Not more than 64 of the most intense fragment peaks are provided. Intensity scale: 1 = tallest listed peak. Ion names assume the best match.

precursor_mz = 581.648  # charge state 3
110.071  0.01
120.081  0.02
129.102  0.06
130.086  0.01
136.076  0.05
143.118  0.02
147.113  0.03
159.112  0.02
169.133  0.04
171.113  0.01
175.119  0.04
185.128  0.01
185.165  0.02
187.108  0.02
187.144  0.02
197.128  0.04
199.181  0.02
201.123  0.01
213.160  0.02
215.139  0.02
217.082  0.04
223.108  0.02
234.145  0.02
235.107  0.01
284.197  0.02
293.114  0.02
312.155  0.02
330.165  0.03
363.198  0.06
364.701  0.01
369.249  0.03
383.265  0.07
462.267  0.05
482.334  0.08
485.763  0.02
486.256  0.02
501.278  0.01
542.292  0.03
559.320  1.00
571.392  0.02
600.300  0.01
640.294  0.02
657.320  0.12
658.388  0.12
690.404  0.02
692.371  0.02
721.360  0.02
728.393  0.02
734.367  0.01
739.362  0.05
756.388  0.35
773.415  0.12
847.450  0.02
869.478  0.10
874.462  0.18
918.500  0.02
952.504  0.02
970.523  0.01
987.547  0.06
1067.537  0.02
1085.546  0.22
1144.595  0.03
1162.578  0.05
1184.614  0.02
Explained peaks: 175.119 y1 +R; 363.198 y3 +TS; 462.267 y4 +V; 559.320 y5 +P; 658.388 y6 +V; 773.415 y7 +D; 874.462 y8 +T; 987.547 y9 +I; 486.256 b4; 600.300 b5 +N; 657.320 b6 +G; 756.388 b7 +V; 869.478 b8 +I; 970.523 b9 +T; 485.763 b9^2; 1085.546 b10 +D; 1184.614 b11 +V; 542.292 y5-17; 640.294 b6-17; 739.362 b7-17; 952.504 b9-18; 1067.537 b10-18; 728.393 a7; 169.133 int. VP-28; 185.165 int. VI-28; 187.144 int. IT-28; 197.128 int. VP; 201.123 int. VT; 213.160 int. VI; 215.139 int. IT; 217.082 int. TD; 312.155 int. DVP; 330.165 int. ITD
Putative peptide: KLEDNGVITDVPVTSR
Est. probability: 0.99
Modified residues: none
Monoisotopic mass: 1741.9210 Da
Matched intensity: 79%
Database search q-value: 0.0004
Precursor neutral mass: 1741.922 Da
Residues the ladder does not order: K1-D4, T14-S15

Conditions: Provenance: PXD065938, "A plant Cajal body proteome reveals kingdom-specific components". The origin of the sample is Nicotiana benthamiana. The sample: material: leaf nuclear fractions and isolated Cajal bodies; extract: fluorescence-activated sorted nuclei and particles, crosslink reversed; method: label-free, Orbitrap Exploris 480, top20 HCD; pooled peak list. The proteins underwent trypsin digestion. Fragment m/z values are singly charged equivalents where a charge could be assigned, and as recorded otherwise.